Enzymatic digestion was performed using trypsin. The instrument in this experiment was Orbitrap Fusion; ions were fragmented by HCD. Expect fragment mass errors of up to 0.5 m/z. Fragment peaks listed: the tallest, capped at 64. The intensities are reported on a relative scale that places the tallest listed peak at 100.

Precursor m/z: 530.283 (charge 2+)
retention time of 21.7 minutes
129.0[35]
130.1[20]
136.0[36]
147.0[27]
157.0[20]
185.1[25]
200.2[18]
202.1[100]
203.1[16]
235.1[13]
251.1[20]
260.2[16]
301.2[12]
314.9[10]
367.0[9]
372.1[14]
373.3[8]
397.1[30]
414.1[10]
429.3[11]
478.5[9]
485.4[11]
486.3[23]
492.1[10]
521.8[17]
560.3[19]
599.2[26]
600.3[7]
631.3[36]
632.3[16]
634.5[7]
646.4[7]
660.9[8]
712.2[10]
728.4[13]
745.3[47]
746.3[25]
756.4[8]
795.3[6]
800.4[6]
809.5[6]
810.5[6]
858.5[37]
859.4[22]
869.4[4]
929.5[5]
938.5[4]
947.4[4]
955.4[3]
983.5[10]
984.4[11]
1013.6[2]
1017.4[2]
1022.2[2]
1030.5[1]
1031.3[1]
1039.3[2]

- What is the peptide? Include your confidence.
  {"QWNAVVQSK": 0.90}

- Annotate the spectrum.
  y1-H2O 129.0
y1 147.0
b3 429.3
y5 560.3
b5 599.2
b5 13C 600.3
y6 631.3
y6 13C 632.3
y7 745.3
y7 13C 746.3

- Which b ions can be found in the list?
  b3 and b5.

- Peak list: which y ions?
  y1, y5, y6 and y7.

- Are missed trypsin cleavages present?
  Missed sites: 0.

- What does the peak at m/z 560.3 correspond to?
  The ion at m/z 560.3 is y5, corresponding to the last 5 residues (VVQSK), charge 1+.